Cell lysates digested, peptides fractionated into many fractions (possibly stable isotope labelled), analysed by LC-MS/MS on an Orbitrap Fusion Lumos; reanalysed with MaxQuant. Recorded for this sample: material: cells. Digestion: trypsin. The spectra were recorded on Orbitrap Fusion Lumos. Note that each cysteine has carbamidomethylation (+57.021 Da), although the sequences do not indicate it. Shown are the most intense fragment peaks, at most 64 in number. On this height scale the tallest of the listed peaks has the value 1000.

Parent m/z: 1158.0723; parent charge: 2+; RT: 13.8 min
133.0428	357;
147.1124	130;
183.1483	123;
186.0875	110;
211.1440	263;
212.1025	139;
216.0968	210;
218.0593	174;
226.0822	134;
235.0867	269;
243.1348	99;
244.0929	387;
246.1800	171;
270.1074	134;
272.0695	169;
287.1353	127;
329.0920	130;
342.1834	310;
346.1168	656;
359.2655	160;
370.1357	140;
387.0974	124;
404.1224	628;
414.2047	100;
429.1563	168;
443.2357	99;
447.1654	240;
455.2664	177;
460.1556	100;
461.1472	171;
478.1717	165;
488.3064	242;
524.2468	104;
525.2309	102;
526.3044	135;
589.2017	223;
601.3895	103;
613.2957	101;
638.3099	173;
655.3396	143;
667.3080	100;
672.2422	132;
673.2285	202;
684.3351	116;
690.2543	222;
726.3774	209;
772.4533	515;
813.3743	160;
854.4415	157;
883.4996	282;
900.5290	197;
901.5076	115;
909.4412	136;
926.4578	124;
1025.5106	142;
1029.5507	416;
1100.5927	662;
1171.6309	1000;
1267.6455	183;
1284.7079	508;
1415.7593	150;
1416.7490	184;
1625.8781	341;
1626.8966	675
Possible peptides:
* NECGQTPLMIAAEQGNLEIVK 0.99
Modifications: only the fixed ones
Chemical formula: C97H163N27O34S2
Calculated mass: 2314.1297 Da
Mass error: +0.1 ppm
Explained intensity: 68%
Bond coverage: 16 of 20
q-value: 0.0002
Peak assignments: imm(C(cam)) 133.0428; y1 147.1124; internal-PL-28 183.1483; internal-GQ 186.0875; internal-PL 211.1440; a2 216.0968; internal-CG 218.0593; b2-18 226.0822; internal-LE 243.1348; b2 244.0929; y2 246.1800; internal-GQT 287.1353; internal-PLM 342.1834; internal-CGQ 346.1168; y3 359.2655; b3-17 387.0974; b3 404.1224; internal-CGQT 447.1654; internal-PLMI 455.2664; b4 461.1472; y4 488.3064; internal-PLMIA 526.3044; b5 589.2017; y5 601.3895; b6-18 672.2422; b6-17 673.2285; b6 690.2543; y7 772.4533; y8-17 883.4996; y9 1029.5507; y10 1100.5927; y11 1171.6309; y12 1284.7079; y13 1415.7593; y15 1625.8781